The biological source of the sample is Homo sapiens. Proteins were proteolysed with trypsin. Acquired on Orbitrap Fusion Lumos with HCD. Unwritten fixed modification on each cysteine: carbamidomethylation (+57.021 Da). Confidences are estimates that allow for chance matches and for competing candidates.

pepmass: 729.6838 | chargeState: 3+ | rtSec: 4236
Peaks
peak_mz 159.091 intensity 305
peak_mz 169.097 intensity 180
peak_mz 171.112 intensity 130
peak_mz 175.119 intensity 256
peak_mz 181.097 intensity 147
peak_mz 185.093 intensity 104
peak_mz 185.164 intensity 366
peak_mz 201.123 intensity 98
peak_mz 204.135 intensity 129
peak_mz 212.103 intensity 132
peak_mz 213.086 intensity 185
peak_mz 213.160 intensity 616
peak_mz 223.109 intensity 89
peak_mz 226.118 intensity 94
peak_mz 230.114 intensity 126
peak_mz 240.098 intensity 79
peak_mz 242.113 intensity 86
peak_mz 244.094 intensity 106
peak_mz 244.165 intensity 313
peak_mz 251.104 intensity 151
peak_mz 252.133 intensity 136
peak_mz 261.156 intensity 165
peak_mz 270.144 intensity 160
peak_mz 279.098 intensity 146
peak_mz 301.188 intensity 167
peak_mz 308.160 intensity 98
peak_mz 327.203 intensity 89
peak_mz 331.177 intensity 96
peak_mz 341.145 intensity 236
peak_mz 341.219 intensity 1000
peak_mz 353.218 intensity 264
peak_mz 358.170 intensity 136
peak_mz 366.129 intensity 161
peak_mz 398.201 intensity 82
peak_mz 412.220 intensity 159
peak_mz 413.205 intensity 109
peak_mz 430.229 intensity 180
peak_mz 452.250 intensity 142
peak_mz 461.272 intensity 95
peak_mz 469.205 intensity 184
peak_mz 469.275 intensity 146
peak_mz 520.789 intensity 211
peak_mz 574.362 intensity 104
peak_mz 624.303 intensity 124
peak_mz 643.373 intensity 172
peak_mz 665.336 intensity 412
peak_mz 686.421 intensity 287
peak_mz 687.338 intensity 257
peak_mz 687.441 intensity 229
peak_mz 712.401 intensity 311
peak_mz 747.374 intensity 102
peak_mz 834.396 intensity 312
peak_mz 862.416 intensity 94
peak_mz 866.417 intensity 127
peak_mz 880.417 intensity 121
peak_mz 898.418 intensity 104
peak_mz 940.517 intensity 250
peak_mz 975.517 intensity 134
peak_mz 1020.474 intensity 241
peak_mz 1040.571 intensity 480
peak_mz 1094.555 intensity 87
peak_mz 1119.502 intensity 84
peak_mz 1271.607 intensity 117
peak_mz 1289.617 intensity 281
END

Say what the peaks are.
[(159.091, "immonium W"), (171.112, "y(3)^2+"), (212.103, "b(2)-H2O"), (213.086, "b(2)-NH3"), (230.114, "b(2)"), (244.165, "y(2)"), (252.133, "internal-PTA-H2O"), (270.144, "internal-PTA"), (341.145, "internal-PDQ"), (341.219, "y(3)"), (366.129, "internal-SYD"), (398.201, "internal-QPTA"), (412.220, "b(4)-H2O"), (413.205, "b(4)-NH3"), (430.229, "b(4)"), (452.250, "y(4)-NH3"), (469.205, "internal-PDQQ"), (469.275, "y(4)"), (624.303, "b(6)-H2O"), (834.396, "y(7)"), (880.417, "b(8)-H2O"), (898.418, "b(8)"), (1020.474, "y(8)"), (1271.607, "y(11)-H2O"), (1289.617, "y(11)")]

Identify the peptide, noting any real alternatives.
#1 QTLSPDQQPTAWSYDQPPK | 99%

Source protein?
Phosphatidylinositol 3,4,5-trisphosphate 5-phosphatase 1 (INPP5D, Q92835), residues 931 to 949.